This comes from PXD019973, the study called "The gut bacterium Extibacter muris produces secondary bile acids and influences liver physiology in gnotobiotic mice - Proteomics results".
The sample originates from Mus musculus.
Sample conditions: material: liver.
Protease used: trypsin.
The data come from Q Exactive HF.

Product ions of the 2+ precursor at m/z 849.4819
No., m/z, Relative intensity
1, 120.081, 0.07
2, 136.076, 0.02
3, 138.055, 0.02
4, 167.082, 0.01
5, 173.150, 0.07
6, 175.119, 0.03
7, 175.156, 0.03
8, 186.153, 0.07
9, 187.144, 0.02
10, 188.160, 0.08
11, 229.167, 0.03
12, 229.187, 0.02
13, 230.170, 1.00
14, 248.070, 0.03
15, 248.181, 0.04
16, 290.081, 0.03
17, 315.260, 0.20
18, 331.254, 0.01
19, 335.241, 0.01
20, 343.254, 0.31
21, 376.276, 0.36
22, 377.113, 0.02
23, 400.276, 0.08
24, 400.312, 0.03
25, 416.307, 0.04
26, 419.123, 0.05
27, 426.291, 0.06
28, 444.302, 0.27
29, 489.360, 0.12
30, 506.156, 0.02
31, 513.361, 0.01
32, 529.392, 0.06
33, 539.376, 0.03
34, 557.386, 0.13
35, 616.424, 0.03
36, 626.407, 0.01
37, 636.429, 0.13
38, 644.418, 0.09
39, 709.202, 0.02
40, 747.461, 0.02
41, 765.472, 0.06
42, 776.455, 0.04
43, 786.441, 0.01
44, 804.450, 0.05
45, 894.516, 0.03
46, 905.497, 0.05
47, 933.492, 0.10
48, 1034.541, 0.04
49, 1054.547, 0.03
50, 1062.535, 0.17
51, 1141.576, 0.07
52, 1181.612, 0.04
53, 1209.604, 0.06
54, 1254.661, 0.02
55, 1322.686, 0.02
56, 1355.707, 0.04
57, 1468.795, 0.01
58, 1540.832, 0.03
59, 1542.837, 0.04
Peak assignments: 120.081 immonium F, 230.170 whole tag, 248.070 int(SC[Carbamidomethyl]), 290.081 int(C[Carbamidomethyl]E), 315.260 a1, 343.254 b1, 376.276 y1, 377.113 int(SC[Carbamidomethyl]E), 416.307 a2, 419.123 int(C[Carbamidomethyl]EE), 426.291 b2-H2O, 444.302 b2, 489.360 y2, 506.156 int(SC[Carbamidomethyl]EE), 529.392 a3, 539.376 b3-H2O, 557.386 b3, 616.424 a4, 626.407 b4-H2O, 636.429 y3, 644.418 b4, 747.461 y4-H2O, 765.472 y4, 776.455 a5, 786.441 b5-H2O, 804.450 b5, 894.516 y5, 905.497 a6, 933.492 b6, 1034.541 a7, 1054.547 y6, 1062.535 b7, 1141.576 y7, 1181.612 a8, 1209.604 b8, 1254.661 y8, 1322.686 b9, 1355.707 y9
Match: [TMT6plex]-LTLSC[Carbamidomethyl]EEFIK[TMT6plex]
Confidence: high, 99%
Modifications: a TMT 6/10/11-plex tag on the N-terminus, carbamidomethylation on C5 and a TMT 6/10/11-plex tag on K10 | Precursor mass error: +1.0 ppm | Backbone bonds with an ion: 9 of 9 | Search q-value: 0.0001 | Protein: Persulfide dioxygenase ETHE1, mitochondrial (Ethe1, Q9DCM0) | Protein positions: 215-224 | Measured neutral mass: 1696.949 Da